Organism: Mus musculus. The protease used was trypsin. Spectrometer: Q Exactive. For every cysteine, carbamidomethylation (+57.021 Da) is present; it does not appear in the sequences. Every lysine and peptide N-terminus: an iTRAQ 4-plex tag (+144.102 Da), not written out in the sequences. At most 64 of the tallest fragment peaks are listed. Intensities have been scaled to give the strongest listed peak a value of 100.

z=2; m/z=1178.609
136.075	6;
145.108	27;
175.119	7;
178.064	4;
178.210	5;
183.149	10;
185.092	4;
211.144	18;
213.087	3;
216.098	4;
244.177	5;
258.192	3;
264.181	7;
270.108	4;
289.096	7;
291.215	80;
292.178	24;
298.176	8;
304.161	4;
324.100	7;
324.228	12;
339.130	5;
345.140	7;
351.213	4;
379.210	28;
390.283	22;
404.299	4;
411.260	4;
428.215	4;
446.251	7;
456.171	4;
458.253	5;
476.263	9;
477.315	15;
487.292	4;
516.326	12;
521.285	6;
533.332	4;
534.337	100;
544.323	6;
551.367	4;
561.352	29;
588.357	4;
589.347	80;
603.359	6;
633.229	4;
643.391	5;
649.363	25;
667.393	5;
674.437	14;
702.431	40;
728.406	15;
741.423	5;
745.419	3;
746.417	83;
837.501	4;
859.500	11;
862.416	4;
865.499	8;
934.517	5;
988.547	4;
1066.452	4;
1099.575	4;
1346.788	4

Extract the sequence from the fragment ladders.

For the precursor at m/z 1178.609 in charge state 2+, the neutral mass is 2355.203 Da.

With water plus a proton (19.018) as the starting point, the y ladder from the C-terminus reads:
y1 291.215: +272.197 = K(+144.10)
y2 390.283: +99.068 = V
y3 477.315: +87.032 = S
y4 534.337: +57.022 = G
y5 649.363: +115.026 = possibly D
y6 746.417: +97.054 = P
y7 859.500: +113.083 = L/I
y8 988.547: +129.047 = E
Last y -> MH+ (whole peptide): 1367.66 = a stretch that the mass alone does not identify

b ions, from the N-terminus, starting at a proton (1.007):
b1 292.178: +291.171 = F with the terminal +144.10
b2 379.210: +87.032 = S
b3 476.263: +97.053 = P
b4 589.347: +113.084 = L/I
b5 702.431: +113.084 = L/I
b6 865.499: +163.068 = Y

Joining the ladders at b 865.499 and y 988.547: 503.17 = a stretch that the mass alone does not identify

What the steps support is FSPLLY[503.17]ELP[115.026]GSVK; they leave the rest open. I and L are not distinguished.

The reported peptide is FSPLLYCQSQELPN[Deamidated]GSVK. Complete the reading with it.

503.17 = C[Carbamidomethyl]QSQ (calculated 503.180)
115.026 = N[Deamidated] (calculated 115.027)
The peptide's calculated mass is 2355.202 Da.

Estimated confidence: secure, 99%
Fragment annotation: 534.337: y4, 746.417: y6, 589.347: b4, 291.215: y1, 702.431: b5, 561.352: a4, 379.210: b2, 145.108: whole tag, 649.363: y5, 292.178: b1, 390.283: y2, 211.144: int PL, 477.315: y3, 728.406: y6-H2O, 674.437: a5, 324.228: int PLL, 516.326: y4-H2O, 859.500: y7, 183.149: int PL-CO, 476.263: b3, 865.499: b6, 298.176: int SPL, 264.181: a1, 289.096: int CQ, 324.100: int YC, 345.140: int SQE, 136.075: imm Y, 458.253: b3-H2O, 411.260: int SPLL, 216.098: int QS, 270.108: int PN[Deamidated]G, 988.547: y8, 351.213: a2, 1099.575: y9-NH3, 837.501: a6, 487.292: int PLLY, 185.092: int SP, 213.087: int PN[Deamidated]